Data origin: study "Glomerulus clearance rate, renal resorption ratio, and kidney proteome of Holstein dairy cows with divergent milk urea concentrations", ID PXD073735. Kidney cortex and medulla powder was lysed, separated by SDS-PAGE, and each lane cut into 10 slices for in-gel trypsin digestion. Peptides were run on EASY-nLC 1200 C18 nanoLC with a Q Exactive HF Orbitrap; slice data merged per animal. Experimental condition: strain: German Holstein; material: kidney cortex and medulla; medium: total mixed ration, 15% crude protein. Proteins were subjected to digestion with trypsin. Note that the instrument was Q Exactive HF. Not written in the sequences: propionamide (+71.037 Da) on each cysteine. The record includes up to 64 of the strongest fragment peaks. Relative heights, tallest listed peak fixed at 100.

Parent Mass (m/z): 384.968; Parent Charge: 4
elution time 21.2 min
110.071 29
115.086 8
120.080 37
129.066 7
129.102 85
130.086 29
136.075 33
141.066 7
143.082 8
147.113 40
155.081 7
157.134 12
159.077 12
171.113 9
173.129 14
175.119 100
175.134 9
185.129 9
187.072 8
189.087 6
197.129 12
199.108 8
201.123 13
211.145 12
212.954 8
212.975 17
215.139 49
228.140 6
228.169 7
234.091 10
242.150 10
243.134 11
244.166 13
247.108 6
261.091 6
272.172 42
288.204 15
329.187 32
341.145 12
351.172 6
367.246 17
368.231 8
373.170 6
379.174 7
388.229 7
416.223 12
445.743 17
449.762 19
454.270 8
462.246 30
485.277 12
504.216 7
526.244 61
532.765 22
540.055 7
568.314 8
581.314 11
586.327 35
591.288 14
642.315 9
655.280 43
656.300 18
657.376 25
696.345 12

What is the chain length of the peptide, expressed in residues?
Number of residues: 15.

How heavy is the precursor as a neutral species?
A neutral mass of 1535.843 Da follows from (m/z − 1.00728) × 4.

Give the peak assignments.
175.119: y(1) +R; 272.172: y(2) +P; 586.327: y(5) +GKE; 657.376: y(6) +A; 329.187: y(6)^2+; 449.762: y(9)^2+ +GAL; 485.277: y(10)^2+ +A; 228.169: b(2) +KV; 454.270: b(4) +PE; 568.314: b(5) +N; 211.145: b(2)-NH3; 242.150: int(GAL); 341.145: int(PEN)

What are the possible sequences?
KVPENAGALAGKEPR
Est. probability: 0.99

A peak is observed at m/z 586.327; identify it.
The peak at m/z 586.327 is the ion y(5), which here means the last 5 residues (GKEPR), charge 1+.

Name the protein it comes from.
Protein FAM234A (FAM234A, Q2HJE5), residues 20 to 34.